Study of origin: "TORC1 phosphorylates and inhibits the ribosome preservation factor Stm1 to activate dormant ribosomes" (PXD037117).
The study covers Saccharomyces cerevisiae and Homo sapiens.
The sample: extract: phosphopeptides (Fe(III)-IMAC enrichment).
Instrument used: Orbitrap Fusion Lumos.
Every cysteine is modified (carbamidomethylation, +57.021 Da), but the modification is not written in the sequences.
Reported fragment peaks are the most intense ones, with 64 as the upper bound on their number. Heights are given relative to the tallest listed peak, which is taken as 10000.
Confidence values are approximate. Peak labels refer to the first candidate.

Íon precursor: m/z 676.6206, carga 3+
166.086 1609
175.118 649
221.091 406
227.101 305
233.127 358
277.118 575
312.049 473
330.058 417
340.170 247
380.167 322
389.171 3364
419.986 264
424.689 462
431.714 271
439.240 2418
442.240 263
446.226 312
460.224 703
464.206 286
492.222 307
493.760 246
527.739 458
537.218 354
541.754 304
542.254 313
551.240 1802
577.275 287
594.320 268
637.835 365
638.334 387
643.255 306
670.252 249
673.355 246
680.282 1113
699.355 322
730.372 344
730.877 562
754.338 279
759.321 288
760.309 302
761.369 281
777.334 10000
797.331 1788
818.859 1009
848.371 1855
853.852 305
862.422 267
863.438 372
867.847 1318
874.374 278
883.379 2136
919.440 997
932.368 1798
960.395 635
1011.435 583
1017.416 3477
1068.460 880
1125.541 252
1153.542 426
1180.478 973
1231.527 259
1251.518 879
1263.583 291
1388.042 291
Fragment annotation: [(175.118, "y1+"), (221.091, "int. YG"), (227.101, "int. PE"), (340.170, "b3-H3PO4+"), (380.167, "y7-H2O++"), (389.171, "y7++"), (424.689, "y8++"), (431.714, "b7-H3PO4++"), (439.240, "b4-H3PO4+"), (460.224, "b8-H3PO4++"), (464.206, "y4+"), (537.218, "b4+"), (541.754, "b9-H3PO4++"), (542.254, "b9-H3PO4++ isotope"), (551.240, "y5+"), (577.275, "b10-H3PO4++"), (680.282, "y6+"), (699.355, "b6-H3PO4+"), (759.321, "y7-H2O+"), (760.309, "y7-NH3+"), (777.334, "y7+"), (797.331, "b6+"), (848.371, "y8+"), (862.422, "b7-H3PO4+"), (919.440, "b8-H3PO4+"), (960.395, "b7+"), (1011.435, "y9+"), (1017.416, "b8+"), (1068.460, "y10+"), (1153.542, "b10-H3PO4+"), (1180.478, "b9+"), (1231.527, "y11+"), (1251.518, "b10+")]
Top hit: RNS(+79.97)VPYYGYAPESSSDR
Probability correct: 0.99
PTMs: phosphorylation on S3; Calculated monoisotopic mass: 2026.8422 Da; Mass error: -1.1 ppm; Intensity explained: 69%; Bonds covered: 10 of 16; Measured neutral mass: 2026.840 Da; Residues the ladder does not order: R1-V4, P5-Y6, S14-D16